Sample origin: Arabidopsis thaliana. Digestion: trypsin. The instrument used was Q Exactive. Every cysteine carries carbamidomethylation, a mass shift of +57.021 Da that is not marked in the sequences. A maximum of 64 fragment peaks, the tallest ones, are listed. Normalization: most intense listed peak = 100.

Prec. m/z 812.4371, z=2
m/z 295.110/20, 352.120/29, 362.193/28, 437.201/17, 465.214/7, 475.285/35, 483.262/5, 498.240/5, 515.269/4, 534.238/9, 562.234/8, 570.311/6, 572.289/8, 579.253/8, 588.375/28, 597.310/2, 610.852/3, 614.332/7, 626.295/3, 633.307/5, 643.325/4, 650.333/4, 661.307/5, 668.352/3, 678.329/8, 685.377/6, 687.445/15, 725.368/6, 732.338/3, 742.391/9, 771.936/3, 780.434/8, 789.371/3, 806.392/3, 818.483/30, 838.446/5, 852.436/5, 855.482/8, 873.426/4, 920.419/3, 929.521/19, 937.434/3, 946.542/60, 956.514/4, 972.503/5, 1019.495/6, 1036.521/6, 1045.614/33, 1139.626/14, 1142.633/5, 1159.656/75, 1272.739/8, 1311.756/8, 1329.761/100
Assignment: FM[Oxidation]GLNVQMVILGTGK [very strong]
Mods: oxidation on M2
Molecular formula: C72H122N18O20S2
Calculated monoisotopic mass: 1622.8524 Da
Precursor error: +4.4 ppm
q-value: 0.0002
Precursor neutral mass: 1622.860 Da
Order not shown by the fragments: F1-M2, L11-K15
Ions assigned:
m/z 295.110/20 b2, 352.120/29 n/a, 362.193/28 n/a, 437.201/17 n/a, 465.214/7 b4, 475.285/35 y5, 483.262/5 n/a, 498.240/5 n/a, 515.269/4 n/a, 534.238/9 n/a, 562.234/8 b5-NH3, 570.311/6 n/a, 572.289/8 n/a, 579.253/8 b5, 588.375/28 y6, 597.310/2 n/a, 610.852/3 n/a, 614.332/7 b6-CH4SO, 626.295/3 n/a, 633.307/5 n/a, 643.325/4 n/a, 650.333/4 a6, 661.307/5 b6-NH3, 668.352/3 n/a, 678.329/8 b6, 685.377/6 n/a, 687.445/15 y7, 725.368/6 n/a, 732.338/3 n/a, 742.391/9 b7-CH4SO, 771.936/3 n/a, 780.434/8 precursor-CH4SO²⁺, 789.371/3 b7-NH3, 806.392/3 b7, 818.483/30 y8, 838.446/5 n/a, 852.436/5 n/a, 855.482/8 n/a, 873.426/4 b8-CH4SO, 920.419/3 b8-NH3, 929.521/19 y9-NH3, 937.434/3 b8, 946.542/60 y9, 956.514/4 n/a, 972.503/5 b9-CH4SO, 1019.495/6 n/a, 1036.521/6 n/a, 1045.614/33 y10, 1139.626/14 n/a, 1142.633/5 y11-NH3, 1159.656/75 y11, 1272.739/8 y12, 1311.756/8 y13-H2O, 1329.761/100 y13